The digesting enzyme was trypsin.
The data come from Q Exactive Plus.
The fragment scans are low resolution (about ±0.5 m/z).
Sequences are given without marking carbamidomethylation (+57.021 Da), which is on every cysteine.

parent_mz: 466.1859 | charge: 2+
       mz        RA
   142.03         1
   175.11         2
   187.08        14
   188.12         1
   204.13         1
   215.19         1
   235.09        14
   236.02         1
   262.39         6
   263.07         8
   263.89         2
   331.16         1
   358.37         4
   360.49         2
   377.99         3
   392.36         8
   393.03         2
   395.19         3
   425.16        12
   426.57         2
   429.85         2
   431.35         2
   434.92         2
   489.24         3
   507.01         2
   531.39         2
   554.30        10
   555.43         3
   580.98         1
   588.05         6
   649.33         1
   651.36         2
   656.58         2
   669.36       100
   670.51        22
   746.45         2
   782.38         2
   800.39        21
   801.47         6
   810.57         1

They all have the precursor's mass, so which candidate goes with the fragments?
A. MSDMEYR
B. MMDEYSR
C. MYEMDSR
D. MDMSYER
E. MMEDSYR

Select B (MMDEYSR).

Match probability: 0.99
What each peak is: 235.09 is a2, 262.39 is y2, 263.07 is b2, 377.99 is b3, 425.16 is y3, 489.24 is b4-H2O, 554.30 is y4, 555.43 is y4 iso1, 651.36 is y5-H2O, 669.36 is y5, 670.51 is y5 iso1, 800.39 is y6, 801.47 is y6 iso1